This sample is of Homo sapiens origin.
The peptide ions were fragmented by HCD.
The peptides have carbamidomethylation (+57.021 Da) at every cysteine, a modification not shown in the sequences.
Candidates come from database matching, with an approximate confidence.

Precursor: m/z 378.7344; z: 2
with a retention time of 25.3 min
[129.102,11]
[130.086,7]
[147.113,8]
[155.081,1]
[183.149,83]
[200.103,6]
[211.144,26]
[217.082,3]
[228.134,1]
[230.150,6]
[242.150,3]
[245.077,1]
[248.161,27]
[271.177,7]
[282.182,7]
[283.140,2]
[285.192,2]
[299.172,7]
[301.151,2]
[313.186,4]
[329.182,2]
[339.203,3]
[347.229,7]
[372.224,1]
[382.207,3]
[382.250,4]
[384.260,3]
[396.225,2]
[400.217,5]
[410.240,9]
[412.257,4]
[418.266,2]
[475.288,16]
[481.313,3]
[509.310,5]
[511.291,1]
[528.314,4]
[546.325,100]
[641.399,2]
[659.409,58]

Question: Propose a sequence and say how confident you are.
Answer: PLAGAVTK (prob. 99%)

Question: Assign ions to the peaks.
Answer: 129.102 = y1-H2O; 130.086 = y1-NH3; 147.113 = y1; 183.149 = a2; 200.103 = int. AGA; 211.144 = b2; 228.134 = int. GAV; 230.150 = y2-H2O; 242.150 = int. LAG; 248.161 = y2; 282.182 = b3; 299.172 = int. AGAV; 313.186 = int. LAGA; 329.182 = int. GAVT; 339.203 = b4; 347.229 = y3; 410.240 = b5; 418.266 = y4; 475.288 = y5; 481.313 = a6; 509.310 = b6; 528.314 = y6-H2O; 546.325 = y6; 641.399 = y7-H2O; 659.409 = y7

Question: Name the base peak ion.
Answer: The peak at m/z 546.325 belongs to y6, i.e. the last 6 residues (AGAVTK), charge 1+.

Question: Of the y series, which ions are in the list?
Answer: y1, y2, y3, y4, y5, y6 and y7.

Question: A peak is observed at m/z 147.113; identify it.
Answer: m/z 147.113: y1, the last residue (K), charge 1+.

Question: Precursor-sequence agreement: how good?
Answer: With a calculated m/z of 378.7343, the error comes to +0.1 ppm.